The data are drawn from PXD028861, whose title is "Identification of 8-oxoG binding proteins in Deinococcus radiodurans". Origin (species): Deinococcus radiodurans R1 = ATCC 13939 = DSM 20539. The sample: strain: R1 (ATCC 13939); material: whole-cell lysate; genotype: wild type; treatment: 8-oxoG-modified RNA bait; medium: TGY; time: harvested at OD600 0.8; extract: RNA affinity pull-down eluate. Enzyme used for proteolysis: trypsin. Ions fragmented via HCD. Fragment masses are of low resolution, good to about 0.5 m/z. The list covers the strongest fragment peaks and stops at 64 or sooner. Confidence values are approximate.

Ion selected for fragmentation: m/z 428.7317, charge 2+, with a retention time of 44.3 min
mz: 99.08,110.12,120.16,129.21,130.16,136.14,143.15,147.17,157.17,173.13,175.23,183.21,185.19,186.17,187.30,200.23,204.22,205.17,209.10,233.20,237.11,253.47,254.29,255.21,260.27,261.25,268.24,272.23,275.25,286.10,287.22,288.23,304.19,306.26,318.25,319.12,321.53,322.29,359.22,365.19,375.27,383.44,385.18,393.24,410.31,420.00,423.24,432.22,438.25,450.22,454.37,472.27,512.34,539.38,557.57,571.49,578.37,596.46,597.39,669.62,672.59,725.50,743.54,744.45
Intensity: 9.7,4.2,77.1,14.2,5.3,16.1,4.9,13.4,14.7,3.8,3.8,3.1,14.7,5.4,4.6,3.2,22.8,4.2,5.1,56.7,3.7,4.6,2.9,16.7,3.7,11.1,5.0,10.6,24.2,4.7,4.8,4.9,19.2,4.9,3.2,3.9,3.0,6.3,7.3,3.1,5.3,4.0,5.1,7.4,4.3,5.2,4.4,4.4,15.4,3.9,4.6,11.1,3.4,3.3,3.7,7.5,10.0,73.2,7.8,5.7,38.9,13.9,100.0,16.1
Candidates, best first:
1) LFGTYAGK (high, 99%)
Modifications: none
Elemental formula: C41H61N9O11
Calculated mass: 855.4491 Da
Intensity explained: 60%
Bond coverage: 7 of 7
Species: Deinococcus radiodurans
Observed mass: 855.449 Da
Residues the ladder does not order: none
Peak annotations:
| m/z | ion |
|---|---|
| 120.16 | imm. F |
| 129.21 | y1-H2O |
| 136.14 | imm. Y |
| 147.17 | y1 |
| 204.22 | y2 |
| 233.20 | a2 |
| 261.25 | b2 |
| 275.25 | y3 |
| 318.25 | b3 |
| 438.25 | y4 |
| 539.38 | y5 |
| 578.37 | y6-H2O |
| 596.46 | y6 |
| 597.39 | y6 isotope |
| 725.50 | y7-H2O |
| 743.54 | y7 |
| 744.45 | y7 isotope |